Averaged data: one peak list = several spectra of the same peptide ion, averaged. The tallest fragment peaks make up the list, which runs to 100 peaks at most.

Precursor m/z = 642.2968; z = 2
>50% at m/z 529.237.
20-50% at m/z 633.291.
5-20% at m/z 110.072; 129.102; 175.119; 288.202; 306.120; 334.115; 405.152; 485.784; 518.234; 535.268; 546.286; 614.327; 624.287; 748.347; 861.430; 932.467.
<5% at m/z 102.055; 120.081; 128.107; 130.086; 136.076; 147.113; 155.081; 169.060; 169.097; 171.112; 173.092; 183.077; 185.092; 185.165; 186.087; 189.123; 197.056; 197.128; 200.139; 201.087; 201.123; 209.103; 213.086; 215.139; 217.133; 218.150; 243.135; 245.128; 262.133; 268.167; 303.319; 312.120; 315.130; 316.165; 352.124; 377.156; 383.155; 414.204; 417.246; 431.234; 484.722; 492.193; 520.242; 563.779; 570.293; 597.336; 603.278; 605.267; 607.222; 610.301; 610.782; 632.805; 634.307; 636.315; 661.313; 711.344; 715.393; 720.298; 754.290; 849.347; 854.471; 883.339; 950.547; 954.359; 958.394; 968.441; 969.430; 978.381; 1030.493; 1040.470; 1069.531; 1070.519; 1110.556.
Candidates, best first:
  (+42.01)-DGHALSDEEIR (0.99)
Formula: C52H82N16O22 | Calculated mass: 1282.5790 Da | Bonds covered: 10 of 10 | Protein's organism: Escherichia coli
Annotated peaks: 175.119: y1 +R, 288.202: y2 +I, 417.246: y3 +E, 546.286: y4 +E, 661.313: y5 +D, 748.347: y6 +S, 861.430: y7 +L, 932.467: y8 +A, 1069.531: y9 +H, 535.268: y9++, 563.779: y10++ +G, 352.124: b3 +(+42.01)-DGH, 197.056: b2-H2O, 334.115: b3-H2O, 405.152: b4-H2O, 518.234: b5-H2O, 605.267: b6-H2O, 720.298: b7-H2O, 849.347: b8-H2O, 978.381: b9-H2O, 633.291: precursor-H2O++, 201.123: int. LS, 209.103: int. HA, 215.139: int. EI-CO, 243.135: int. EI, 102.055: immonium E, 110.072: immonium H, 1070.519: y9 iso1

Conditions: Species of origin: Escherichia coli. Ions fragmented via HCD.